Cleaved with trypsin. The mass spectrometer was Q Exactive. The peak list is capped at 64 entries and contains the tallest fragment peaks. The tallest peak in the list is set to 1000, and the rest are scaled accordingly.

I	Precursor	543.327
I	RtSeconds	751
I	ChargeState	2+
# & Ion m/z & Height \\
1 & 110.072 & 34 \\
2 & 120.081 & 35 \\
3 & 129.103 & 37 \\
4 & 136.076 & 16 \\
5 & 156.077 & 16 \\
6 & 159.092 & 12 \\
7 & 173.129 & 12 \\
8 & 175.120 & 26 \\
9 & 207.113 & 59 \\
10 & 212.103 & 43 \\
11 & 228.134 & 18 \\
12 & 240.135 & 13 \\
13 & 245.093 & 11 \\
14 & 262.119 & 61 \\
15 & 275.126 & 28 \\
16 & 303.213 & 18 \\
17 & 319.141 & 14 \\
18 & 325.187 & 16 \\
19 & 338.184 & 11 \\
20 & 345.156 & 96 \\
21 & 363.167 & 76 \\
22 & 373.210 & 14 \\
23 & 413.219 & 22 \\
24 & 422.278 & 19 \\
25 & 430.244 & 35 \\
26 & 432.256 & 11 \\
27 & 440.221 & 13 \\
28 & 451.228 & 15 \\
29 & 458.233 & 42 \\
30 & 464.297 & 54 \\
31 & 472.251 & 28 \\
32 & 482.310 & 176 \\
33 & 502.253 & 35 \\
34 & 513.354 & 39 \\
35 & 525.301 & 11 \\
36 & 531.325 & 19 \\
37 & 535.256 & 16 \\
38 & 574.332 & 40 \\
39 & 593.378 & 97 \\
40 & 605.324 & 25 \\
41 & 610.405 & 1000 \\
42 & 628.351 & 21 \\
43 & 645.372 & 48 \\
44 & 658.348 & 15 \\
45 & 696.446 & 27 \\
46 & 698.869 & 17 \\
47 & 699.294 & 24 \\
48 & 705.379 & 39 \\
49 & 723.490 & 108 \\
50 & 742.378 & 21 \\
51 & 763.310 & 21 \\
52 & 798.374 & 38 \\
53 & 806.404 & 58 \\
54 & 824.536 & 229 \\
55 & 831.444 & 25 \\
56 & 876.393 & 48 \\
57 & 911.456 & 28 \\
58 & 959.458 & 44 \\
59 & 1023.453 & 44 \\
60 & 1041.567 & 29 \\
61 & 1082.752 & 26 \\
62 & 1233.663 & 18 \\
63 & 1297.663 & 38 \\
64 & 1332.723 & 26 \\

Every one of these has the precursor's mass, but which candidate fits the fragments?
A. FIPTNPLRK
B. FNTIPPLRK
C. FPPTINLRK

Chosen: B (FNTIPPLRK). Matched b and y ion counts: 2 for A, 7 for B and 1 for C.

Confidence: 0.99
What each peak is:
imm. F: 120.081
y1-H2O: 129.103
b2-NH3: 245.093
b2: 262.119
y2: 303.213
b3-H2O: 345.156
b3: 363.167
internal PPLR: 464.297
y4: 513.354
y5-NH3: 593.378
y5: 610.405
y6: 723.490
y7: 824.536